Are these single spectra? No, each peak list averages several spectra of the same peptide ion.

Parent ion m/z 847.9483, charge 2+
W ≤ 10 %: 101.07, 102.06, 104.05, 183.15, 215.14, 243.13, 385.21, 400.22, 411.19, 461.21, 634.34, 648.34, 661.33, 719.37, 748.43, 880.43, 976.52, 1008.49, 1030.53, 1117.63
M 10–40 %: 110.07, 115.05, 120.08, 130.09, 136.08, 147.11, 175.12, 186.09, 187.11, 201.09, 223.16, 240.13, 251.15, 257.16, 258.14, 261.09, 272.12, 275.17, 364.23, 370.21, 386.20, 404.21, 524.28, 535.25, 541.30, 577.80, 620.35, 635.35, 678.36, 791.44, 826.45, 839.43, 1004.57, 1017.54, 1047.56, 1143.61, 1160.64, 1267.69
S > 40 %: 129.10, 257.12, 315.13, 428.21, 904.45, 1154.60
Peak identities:
* 147.11 = y_1
* 275.17 = y_2
* 404.21 = y_3
* 535.25 = y_4
* 648.34 = y_5
* 719.37 = y_6
* 904.45 = y_8
* 1017.54 = y_9
* 1154.60 = y_10
* 577.80 = y_10^2
* 1267.69 = y_11
* 634.34 = y_11^2
* 115.05 = b_1
* 186.09 = b_2
* 315.13 = b_3
* 428.21 = b_4
* 541.30 = b_5
* 678.36 = b_6
* 791.44 = b_7
* 976.52 = b_9
* 1047.56 = b_10
* 524.28 = b_10^2
* 1160.64 = b_11
* 129.10 = y_1-H2O
* 130.09 = y_1-NH3
* 257.16 = y_2-H2O
* 258.14 = y_2-NH3
* 386.20 = y_3-H2O
* 1030.53 = b_10-NH3
* 1143.61 = b_11-NH3
* 400.22 = a_4
* 839.43 = prec-NH3^2
* 201.09 = internal-AE
* 215.14 = internal-EI-CO
* 223.16 = internal-IH-CO
* 243.13 = internal-EI
* 251.15 = internal-IH
* 257.12 = internal-GQA
* 261.09 = internal-ME
* 364.23 = internal-IIH
* 370.21 = internal-IGQA
* 101.07 = immonium Q
* 102.06 = immonium E
* 104.05 = immonium M
* 110.07 = immonium H
Candidates: {"(+43.01)-AAEIIHIGQAIMEQK": "secure"}
Intensity explained: 81%
Bonds covered: 13 of 14
From protein: Soluble pyridine nucleotide transhydrogenase (sthA, P27306)
Species: Escherichia coli

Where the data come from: The sample derives from Escherichia coli. Fragmentation was done with HCD.